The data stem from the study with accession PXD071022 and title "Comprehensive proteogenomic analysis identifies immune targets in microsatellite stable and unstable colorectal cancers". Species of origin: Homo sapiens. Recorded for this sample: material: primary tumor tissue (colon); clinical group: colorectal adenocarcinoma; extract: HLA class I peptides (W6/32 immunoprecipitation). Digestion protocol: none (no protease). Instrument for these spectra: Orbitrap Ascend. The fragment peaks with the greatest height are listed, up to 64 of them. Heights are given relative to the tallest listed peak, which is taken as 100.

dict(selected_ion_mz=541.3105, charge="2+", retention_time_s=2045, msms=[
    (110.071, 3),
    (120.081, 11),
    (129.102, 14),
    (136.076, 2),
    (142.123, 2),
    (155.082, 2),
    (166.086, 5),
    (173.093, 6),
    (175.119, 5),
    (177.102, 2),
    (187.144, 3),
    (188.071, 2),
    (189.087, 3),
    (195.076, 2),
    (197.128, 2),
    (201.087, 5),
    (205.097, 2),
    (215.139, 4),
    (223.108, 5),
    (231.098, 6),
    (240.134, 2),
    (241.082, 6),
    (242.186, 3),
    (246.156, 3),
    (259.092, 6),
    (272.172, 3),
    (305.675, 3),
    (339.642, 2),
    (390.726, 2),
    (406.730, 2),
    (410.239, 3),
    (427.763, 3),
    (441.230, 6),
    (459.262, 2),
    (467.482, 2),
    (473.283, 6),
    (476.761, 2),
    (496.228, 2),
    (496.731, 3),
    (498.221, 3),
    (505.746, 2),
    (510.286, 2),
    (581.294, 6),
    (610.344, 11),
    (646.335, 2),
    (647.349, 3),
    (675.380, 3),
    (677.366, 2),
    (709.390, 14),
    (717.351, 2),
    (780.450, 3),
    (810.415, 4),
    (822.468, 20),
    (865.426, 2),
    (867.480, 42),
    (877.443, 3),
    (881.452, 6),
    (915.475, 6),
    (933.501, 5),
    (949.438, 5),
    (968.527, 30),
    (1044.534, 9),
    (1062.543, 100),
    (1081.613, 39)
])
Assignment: ITSGLHNIAR
How sure: 99%
Mods: none
Calculated monoisotopic mass: 1080.6040 Da
Error: +2.3 ppm
Explained intensity: 33%
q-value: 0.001
Organism: Homo sapiens
Neutral mass: 1080.606 Da
Annotation: 110.07 -> immonium H | 175.12 -> y(1) | 187.14 -> a(2) | 197.13 -> b(2)-H2O | 215.14 -> b(2) | 246.16 -> y(2) | 305.68 -> y(5)++ | 390.73 -> y(7)++ | 473.28 -> y(4) | 610.34 -> y(5) | 780.45 -> y(7) | 867.48 -> y(8) | 968.53 -> y(9) | 1081.61 -> precursor
Apparently also in the isolation window: EEIKKETGF (2+), giving 166.09 -> y(1) | 223.11 -> y(2) | 259.09 -> b(2) | 581.29 -> y(5) | 709.39 -> y(6) | 822.47 -> y(7) | 915.48 -> b(8)